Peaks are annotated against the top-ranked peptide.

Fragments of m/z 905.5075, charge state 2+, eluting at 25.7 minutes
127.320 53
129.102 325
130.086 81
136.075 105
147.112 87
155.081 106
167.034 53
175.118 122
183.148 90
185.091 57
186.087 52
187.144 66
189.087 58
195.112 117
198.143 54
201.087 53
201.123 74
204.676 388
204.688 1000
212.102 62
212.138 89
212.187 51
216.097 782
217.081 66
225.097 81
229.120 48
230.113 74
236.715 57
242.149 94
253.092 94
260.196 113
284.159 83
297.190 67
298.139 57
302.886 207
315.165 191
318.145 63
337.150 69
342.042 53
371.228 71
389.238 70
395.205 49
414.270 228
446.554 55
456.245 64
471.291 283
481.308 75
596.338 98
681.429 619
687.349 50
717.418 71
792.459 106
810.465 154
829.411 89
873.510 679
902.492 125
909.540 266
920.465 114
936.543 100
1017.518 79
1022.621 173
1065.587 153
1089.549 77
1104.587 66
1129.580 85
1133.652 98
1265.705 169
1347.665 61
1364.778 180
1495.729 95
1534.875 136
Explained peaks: 147.112 -> y1, 260.196 -> y2, 414.270 -> y4, 471.291 -> y5, 681.429 -> y7, 810.465 -> y8, 909.540 -> y9, 1022.621 -> y10, 1265.705 -> y12, 1364.778 -> y13, 1534.875 -> y15, 1129.580 -> b10, 129.102 -> y1-H2O, 130.086 -> y1-NH3, 792.459 -> y8-H2O, 1133.652 -> y11-NH3, 212.138 -> b2-CH4SO, 481.308 -> b5-CH4SO, 596.338 -> b6-CH4SO, 936.543 -> b9-CH4SO, 1065.587 -> b10-CH4SO, 873.510 -> precursor-CH4SO 2+, 212.102 -> internal-GPG, 318.145 -> internal-M(+15.99)GL, 456.245 -> internal-LVDQ
Interpretation: KM(+15.99)GLVDQLVEPLGPGIK [near certain, 99%]
Modifications: oxidation on M2
Monoisotopic mass: 1809.0070 Da
Precursor error: -3.6 ppm
Explained intensity: 45%
Backbone bonds with an ion: 11 of 16
From protein: Trifunctional enzyme subunit alpha, mitochondrial (Hadha, Q8BMS1)
Residues: 214-230
Organism: Mus musculus
Observed mass: 1809.000 Da
Order taken from the database: K1-M2, G3-L4, D6-Q7, P11-L12, P14-G15

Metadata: The sample originates from Mus musculus. Sample conditions: treatment: anti-MCCA antibody pull-down. The protease used was trypsin. The measurements used Q Exactive as the mass spectrometer and HCD for fragmentation.